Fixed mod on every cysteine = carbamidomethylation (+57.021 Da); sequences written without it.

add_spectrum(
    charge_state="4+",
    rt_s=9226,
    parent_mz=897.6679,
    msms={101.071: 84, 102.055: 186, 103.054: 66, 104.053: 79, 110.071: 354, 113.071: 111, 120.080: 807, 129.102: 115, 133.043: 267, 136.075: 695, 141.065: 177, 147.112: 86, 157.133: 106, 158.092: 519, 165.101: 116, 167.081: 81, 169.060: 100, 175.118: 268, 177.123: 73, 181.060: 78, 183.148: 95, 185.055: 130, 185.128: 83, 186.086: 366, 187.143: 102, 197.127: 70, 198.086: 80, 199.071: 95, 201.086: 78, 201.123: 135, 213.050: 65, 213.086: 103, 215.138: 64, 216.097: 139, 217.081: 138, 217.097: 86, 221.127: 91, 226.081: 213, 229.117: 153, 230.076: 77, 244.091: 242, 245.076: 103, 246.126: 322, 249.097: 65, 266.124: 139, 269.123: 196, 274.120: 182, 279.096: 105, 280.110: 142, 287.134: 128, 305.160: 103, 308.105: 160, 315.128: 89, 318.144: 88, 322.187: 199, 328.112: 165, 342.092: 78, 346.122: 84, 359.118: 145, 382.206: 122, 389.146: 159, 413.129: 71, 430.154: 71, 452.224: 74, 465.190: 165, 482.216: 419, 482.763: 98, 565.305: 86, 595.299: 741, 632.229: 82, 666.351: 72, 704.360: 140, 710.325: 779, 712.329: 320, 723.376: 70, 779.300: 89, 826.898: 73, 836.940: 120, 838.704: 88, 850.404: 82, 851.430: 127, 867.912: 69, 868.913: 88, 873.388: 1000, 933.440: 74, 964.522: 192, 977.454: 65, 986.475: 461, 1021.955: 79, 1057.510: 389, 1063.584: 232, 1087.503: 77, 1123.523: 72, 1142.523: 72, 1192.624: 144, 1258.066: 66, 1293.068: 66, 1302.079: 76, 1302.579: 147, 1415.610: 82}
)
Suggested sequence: NATLSVHQLVENTDETFCIDNEALYDICFR (prob. 0.99)
Chemical formula: C154H235N41O54S2; Calculated mass: 3586.6344 Da; Precursor error: +2.2 ppm; Stretches of unproven order: N1-A2, L4-H7, N12-T13, D14-I19, D20-E22
Ions assigned:
873.39	y6
120.08	Imm-F
710.33	y5
595.30	y4
136.08	Imm-Y
158.09	a2
986.48	y7
482.22	y3
1057.51	y8
186.09	b2
110.07	Imm-H
246.13	internal-CI-CO
175.12	y1
133.04	Imm-C(cam)
244.09	internal-EN
1063.58	b10
226.08	internal-EN-H2O
322.19	y2
269.12	b3-H2O
964.52	b9
102.06	Imm-E
274.12	internal-CI
465.19	y3-NH3
328.11	internal-TDE-H2O
308.11	internal-FC
389.15	internal-CID
229.12	internal-VE
359.12	internal-DNE
1192.62	b11
280.11	internal-FC-CO
704.36	b13 2+
266.12	internal-HQ
216.10	internal-NT
217.08	internal-TD
201.12	internal-LS
287.13	b3
851.43	b8
382.21	b4-H2O
157.13	internal-AL-CO
279.10	internal-YD
305.16	y2-NH3
245.08	internal-DE
187.14	internal-TL-CO
169.06	b2-NH3
482.76	b9 2+
199.07	internal-TD-H2O
315.13	internal-NEA
346.12	internal-TDE
101.07	Imm-Q
185.13	internal-AL
1415.61	y11
198.09	internal-NT-H2O
1021.96	b18-NH3 2+
201.09	internal-EA
230.08	internal-DN
452.22	internal-SVHQ
430.15	internal-DNEA
723.38	b7
197.13	internal-TL-H2O
867.91	b16-H2O 2+
1293.07	b23-NH3 2+
215.14	internal-TL

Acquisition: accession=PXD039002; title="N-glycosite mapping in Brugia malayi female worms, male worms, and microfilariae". The sample was taken from Brugia malayi. Conditions of this sample: material: microfilariae; time: microfilariae; treatment: PNGase F deglycosylation in 18O water; extract: total tryptic peptides (no enrichment). The enzyme used for digestion was trypsin. MS/MS on Q Exactive, fragmentation by HCD.